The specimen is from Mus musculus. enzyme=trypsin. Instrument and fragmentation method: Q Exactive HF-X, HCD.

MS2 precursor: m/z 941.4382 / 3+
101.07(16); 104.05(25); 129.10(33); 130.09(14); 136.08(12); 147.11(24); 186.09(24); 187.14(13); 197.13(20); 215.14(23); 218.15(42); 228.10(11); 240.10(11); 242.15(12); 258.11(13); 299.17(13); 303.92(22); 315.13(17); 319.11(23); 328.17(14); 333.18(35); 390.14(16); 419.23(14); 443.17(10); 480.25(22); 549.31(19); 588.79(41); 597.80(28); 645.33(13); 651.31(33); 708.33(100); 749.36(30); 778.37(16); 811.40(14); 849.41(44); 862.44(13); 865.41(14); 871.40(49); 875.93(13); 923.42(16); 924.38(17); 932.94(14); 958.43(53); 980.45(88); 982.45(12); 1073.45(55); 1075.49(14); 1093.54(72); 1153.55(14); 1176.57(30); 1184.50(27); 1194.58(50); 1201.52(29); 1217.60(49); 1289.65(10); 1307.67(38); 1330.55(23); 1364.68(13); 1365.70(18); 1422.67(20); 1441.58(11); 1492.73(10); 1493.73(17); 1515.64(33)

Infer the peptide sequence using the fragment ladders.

The neutral mass calculated from the precursor m/z 941.4382 and charge 3+ is 2821.293 Da.

In the y series, reading runs from the C-terminus and begins at water plus a proton (19.018):
y1 147.11: +128.09 = K
y2 218.15: +71.04 = A
y3 333.18: +115.03 = D
y4 480.25: +147.07 = F
y6 651.31: +171.06 = perhaps G + N (order unknown)
y7 708.33: +57.02 = G
y8 871.40: +163.07 = Y
y9 958.43: +87.03 = S
y10 1073.45: +115.02 = D
y11 1201.52: +128.07 = Q
y12 1330.55: +129.03 = E
y14 1515.64: +185.09 = perhaps A + N, or G + Q (order unknown)
From the last y ion to the whole peptide (MH+): 1306.66 = a stretch of undetermined residues

b series, read from the N-terminus, starting from a proton (1.007):
b ion 549.31: +548.30 = a stretch of undetermined residues
b ion 778.37: +229.06 = perhaps D + N (order unknown)
b ion 849.41: +71.04 = A
b ion 980.45: +131.04 = M
b ion 1093.54: +113.09 = L/I
b ion 1194.58: +101.04 = T
b ion 1307.67: +113.09 = L/I
b ion 1364.68: +57.01 = G

Joining the ladders at b 1364.68 and y 1330.55: 128.08 = Q

Reading, N- to C-terminus: [548.30][229.06]AMLTLGQEQDSYG[171.06]FDAK (unresolved stretches are given as masses). L stands for leucine or isoleucine, which have the same mass.

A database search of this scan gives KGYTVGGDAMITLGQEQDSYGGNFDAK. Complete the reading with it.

The gap of 548.30 is KGYTV, calculated 548.296.
The gap of 229.06 is GGD, calculated 229.070.
The gap of 171.06 is GN, calculated 171.064.
The peptide's calculated mass is 2821.286 Da.

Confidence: 99%
Labelled peaks:
immonium Q: 101.07
immonium M: 104.05
y1-H2O: 129.10
y1-NH3: 130.09
immonium Y: 136.08
y1: 147.11
internal-GQ: 186.09
internal-IT-CO: 187.14
internal-IT-H2O: 197.13
internal-IT: 215.14
y2: 218.15
internal-QE-H2O: 240.10
internal-QE: 258.11
internal-LGQ: 299.17
internal-GQE: 315.13
y3: 333.18
y4: 480.25
b5: 549.31
b12-H2O++: 588.79
b12++: 597.80
y6: 651.31
y7: 708.33
b8: 778.37
b16++: 811.40
b9: 849.41
y8: 871.40
b18++: 932.94
y9: 958.43
b10: 980.45
y10: 1073.45
b11: 1093.54
b12-H2O: 1176.57
y11-NH3: 1184.50
b12: 1194.58
y11: 1201.52
b13-H2O: 1289.65
b13: 1307.67
y12: 1330.55
b14: 1364.68
y13-NH3: 1441.58
y14: 1515.64